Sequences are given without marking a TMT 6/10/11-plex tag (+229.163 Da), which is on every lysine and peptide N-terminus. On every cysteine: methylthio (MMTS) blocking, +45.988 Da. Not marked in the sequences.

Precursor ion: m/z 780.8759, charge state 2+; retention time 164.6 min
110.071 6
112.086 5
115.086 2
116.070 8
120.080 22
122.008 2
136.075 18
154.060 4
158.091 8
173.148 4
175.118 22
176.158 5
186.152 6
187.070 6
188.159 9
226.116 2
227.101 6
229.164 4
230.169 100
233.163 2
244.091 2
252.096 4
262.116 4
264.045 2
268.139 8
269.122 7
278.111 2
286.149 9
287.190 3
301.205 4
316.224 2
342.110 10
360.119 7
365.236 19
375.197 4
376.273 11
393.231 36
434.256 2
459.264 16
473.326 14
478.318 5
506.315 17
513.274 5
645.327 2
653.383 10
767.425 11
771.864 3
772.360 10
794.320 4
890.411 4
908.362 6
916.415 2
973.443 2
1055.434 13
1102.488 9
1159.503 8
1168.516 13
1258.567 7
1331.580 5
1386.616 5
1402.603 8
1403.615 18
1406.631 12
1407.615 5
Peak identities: 175.118 y1 +R; 459.264 y4 +GVQ; 645.327 y6 +GE; 794.320 y7 +C; 908.362 y8 +N; 1055.434 y9 +F; 1168.516 y10 +L; 393.231 b1 +Y; 506.315 b2 +L; 653.383 b3 +F; 767.425 b4 +N; 916.415 b5 +C; 973.443 b6 +G; 1102.488 b7 +E; 1159.503 b8 +G; 1258.567 b9 +V; 158.091 y1-NH3; 286.149 y2-NH3; 365.236 a1; 478.318 a2; 771.864 precursor-H2O(2+); 772.360 precursor-NH3(2+); 187.070 GE internal; 244.091 GEG internal; 262.116 FN internal; 264.045 NC internal; 112.086 imm R-NH3; 120.080 imm F; 136.075 imm Y; 230.169 intact tag
Putative peptide: YLFNCGEGVQR - 99%
Modified residues: only the fixed ones | Formula: C65[13C]4H106N17[15N]O19S2 | Calculated monoisotopic mass: 1559.7428 Da | Precursor mass error: -3.5 ppm | Explained intensity: 67% | Backbone bonds with an ion: 10 of 10 | Precursor neutral mass: 1559.737 Da

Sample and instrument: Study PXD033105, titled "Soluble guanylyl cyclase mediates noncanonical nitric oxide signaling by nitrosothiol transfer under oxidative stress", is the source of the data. The study's record names Mus musculus and Rattus norvegicus. The study asks how soluble guanylyl cyclase (GC1) alpha subunit transfers nitrosothiols to other proteins (transnitrosation) under oxidative stress, including to oxidized thioredoxin 1 and RhoA. Cysteine S-nitrosation targets were identified by TMT-labelled quantitative proteomics with biotin-switch enrichment of modified peptides. For digestion, trypsin was used. Instrument used: Q Exactive HF.